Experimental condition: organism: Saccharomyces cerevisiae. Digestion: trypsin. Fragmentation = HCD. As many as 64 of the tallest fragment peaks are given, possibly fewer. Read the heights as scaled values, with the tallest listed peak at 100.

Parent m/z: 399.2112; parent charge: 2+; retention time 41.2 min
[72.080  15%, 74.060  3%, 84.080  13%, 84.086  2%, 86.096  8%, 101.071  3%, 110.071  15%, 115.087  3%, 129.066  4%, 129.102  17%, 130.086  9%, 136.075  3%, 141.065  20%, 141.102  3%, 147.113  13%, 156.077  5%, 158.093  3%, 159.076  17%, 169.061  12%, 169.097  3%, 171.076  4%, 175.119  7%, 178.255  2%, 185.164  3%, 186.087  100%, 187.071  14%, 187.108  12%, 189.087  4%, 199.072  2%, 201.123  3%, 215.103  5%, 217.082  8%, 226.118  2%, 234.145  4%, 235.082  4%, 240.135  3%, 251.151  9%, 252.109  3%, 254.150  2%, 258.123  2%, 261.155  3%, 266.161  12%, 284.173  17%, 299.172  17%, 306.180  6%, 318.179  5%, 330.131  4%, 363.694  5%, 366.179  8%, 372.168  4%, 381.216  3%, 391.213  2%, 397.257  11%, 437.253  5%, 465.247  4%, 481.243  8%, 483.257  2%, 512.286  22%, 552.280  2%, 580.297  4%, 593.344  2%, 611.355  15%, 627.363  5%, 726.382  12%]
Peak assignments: y1 +K at 147.11 | y2 +H at 284.17 | y3 +L at 397.26 | y4 +D at 512.29 | y5 +V at 611.36 | y5^2 at 306.18 | y6 +D at 726.38 | y6^2 at 363.69 | b2 +AD at 187.07 | y1-H2O at 129.10 | y1-NH3 at 130.09 | y2-H2O at 266.16 | y5-H2O at 593.34 | b2-H2O at 169.06 | a2 at 159.08 | int. DVD at 330.13 | int. DLH at 366.18 | int. VDLH at 465.25 | imm. V at 72.08 | imm. K-NH3 at 84.08 | imm. L/I at 86.10 | imm. H at 110.07
Candidate peptides:
1) ADVDLHK (secure, 99%)
Modified residues: none
Chemical formula: C34H56N10O12
Calculated monoisotopic mass: 796.4079 Da
Error: -0.1 ppm
Neutral mass: 796.408 Da